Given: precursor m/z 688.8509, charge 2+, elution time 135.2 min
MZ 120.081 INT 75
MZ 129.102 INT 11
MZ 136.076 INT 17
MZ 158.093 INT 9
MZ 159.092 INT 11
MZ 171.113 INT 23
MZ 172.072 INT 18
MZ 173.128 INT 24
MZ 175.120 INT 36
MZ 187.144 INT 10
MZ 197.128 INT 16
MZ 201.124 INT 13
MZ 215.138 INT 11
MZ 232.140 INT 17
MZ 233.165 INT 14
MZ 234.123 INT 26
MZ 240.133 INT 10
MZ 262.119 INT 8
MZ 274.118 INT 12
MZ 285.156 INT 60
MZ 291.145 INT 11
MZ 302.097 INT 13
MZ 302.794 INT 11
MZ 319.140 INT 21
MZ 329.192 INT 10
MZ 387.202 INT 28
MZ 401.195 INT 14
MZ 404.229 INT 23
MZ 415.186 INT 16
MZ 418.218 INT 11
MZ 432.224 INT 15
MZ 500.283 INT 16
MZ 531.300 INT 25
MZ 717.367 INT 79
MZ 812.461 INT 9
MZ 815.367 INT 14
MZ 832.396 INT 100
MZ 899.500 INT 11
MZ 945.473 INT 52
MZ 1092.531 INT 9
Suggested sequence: IGNFIN(deam)GELWGR 99%
Mods: deamidation on N6
Mass error: -0.9 ppm
Residues whose order the peaks leave open: I1-G2, N6-G7
Peak annotations:
MZ 120.081 INT 75 Imm-F
MZ 129.102 INT 11 unknown
MZ 136.076 INT 17 unknown
MZ 158.093 INT 9 y(1)-NH3
MZ 159.092 INT 11 Imm-W
MZ 171.113 INT 23 b(2)
MZ 172.072 INT 18 int. GN
MZ 173.128 INT 24 unknown
MZ 175.120 INT 36 y(1)
MZ 187.144 INT 10 unknown
MZ 197.128 INT 16 unknown
MZ 201.124 INT 13 unknown
MZ 215.138 INT 11 unknown
MZ 232.140 INT 17 y(2)
MZ 233.165 INT 14 unknown
MZ 234.123 INT 26 int. NF-CO
MZ 240.133 INT 10 unknown
MZ 262.119 INT 8 int. NF
MZ 274.118 INT 12 unknown
MZ 285.156 INT 60 b(3)
MZ 291.145 INT 11 unknown
MZ 302.097 INT 13 int. N(deam)GE
MZ 302.794 INT 11 unknown
MZ 319.140 INT 21 int. GNF
MZ 329.192 INT 10 unknown
MZ 387.202 INT 28 unknown
MZ 401.195 INT 14 y(3)-NH3
MZ 404.229 INT 23 a(4)
MZ 415.186 INT 16 int. IN(deam)GE
MZ 418.218 INT 11 y(3)
MZ 432.224 INT 15 b(4)
MZ 500.283 INT 16 unknown
MZ 531.300 INT 25 y(4)
MZ 717.367 INT 79 b(7)
MZ 812.461 INT 9 unknown
MZ 815.367 INT 14 y(7)-NH3
MZ 832.396 INT 100 y(7)
MZ 899.500 INT 11 unknown
MZ 945.473 INT 52 y(8)
MZ 1092.531 INT 9 y(9)

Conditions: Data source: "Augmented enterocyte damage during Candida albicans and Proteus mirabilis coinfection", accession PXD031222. The study covers Candida albicans and Proteus mirabilis HI4320. Experimental condition: strain: HI4320; medium: KBM cell culture medium; treatment: none (unconditioned medium); time: 5 h. The proteins underwent trypsin digestion. The spectra were recorded on Q Exactive HF.